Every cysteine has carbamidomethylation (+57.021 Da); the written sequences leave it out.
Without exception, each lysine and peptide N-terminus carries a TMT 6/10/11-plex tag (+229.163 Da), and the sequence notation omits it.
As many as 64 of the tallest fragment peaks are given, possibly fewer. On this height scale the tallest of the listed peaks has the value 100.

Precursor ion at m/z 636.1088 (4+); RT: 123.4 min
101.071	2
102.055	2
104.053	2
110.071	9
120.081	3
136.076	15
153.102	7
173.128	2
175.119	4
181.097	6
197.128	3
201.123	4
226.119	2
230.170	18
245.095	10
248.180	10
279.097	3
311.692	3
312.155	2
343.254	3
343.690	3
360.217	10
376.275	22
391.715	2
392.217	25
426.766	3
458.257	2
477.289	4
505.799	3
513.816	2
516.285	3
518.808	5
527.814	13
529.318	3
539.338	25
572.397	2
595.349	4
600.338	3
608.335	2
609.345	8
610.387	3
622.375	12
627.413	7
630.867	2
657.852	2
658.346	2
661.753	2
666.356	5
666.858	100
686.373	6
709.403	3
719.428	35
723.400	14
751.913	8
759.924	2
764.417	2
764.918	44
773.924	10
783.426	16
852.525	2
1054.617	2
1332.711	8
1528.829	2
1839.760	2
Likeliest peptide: RLQPQTTYDITVLPM(ox)YK
Certainty: very strong, 99%
Other contenders: n/a
PTMs: oxidation on M15 | Formula: C110[13C]8H191N25[15N]2O32S | Theoretical neutral mass: 2540.4078 Da | Precursor error: -0.7 ppm | Explained intensity: 83% | Bond coverage: 12 of 16 | Protein match: Collagen alpha-1(XII) chain (Col12a1, Q60847) | Neutral mass: 2540.406 Da | Residues the ladder does not order: R1-Q3, P4-Q5, V12-L13
Matched peaks:
101.071	2 immonium Q
102.055	2 none
104.053	2 immonium M
110.071	9 none
120.081	3 none
136.076	15 immonium Y
153.102	7 none
173.128	2 int TV-CO
175.119	4 none
181.097	6 none
197.128	3 none
201.123	4 int TV
226.119	2 int QP
230.170	18 whole tag
245.095	10 int PM(ox)
248.180	10 none
279.097	3 int YD
311.692	3 y3-CH4SO++
312.155	2 none
343.254	3 none
343.690	3 y3++
360.217	10 y4-CH4SO++
376.275	22 y1
391.715	2 none
392.217	25 y4++
426.766	3 b5++
458.257	2 none
477.289	4 b6++
505.799	3 none
513.816	2 none
516.285	3 none
518.808	5 b7-H2O++
527.814	13 b7++
529.318	3 none
539.338	25 y2
572.397	2 none
595.349	4 none
600.338	3 b8-H2O++
608.335	2 none
609.345	8 b8++
610.387	3 b3-NH3
622.375	12 y3-CH4SO
627.413	7 b3
630.867	2 none
657.852	2 b9-H2O++
658.346	2 b9-NH3++
661.753	2 none
666.356	5 none
666.858	100 b9++
686.373	6 y3
709.403	3 none
719.428	35 y4-CH4SO
723.400	14 b10++
751.913	8 none
759.924	2 none
764.417	2 none
764.918	44 b11-H2O++
773.924	10 b11++
783.426	16 y4
852.525	2 b5
1054.617	2 b7
1332.711	8 b9
1528.829	2 b11-H2O
1839.760	2 none

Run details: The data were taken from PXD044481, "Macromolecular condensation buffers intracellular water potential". This sample is of Mus musculus origin. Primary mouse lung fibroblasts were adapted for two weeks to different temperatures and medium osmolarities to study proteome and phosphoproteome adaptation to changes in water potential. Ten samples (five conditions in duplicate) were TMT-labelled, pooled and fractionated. The sample: material: primary lung fibroblasts; tmt channels: control, hypoosmotic, hyperosmotic, low temperature, high temperature (duplicates) mixed in one run. Protease used: trypsin. The instrument was Q Exactive, and the fragmentation method was HCD.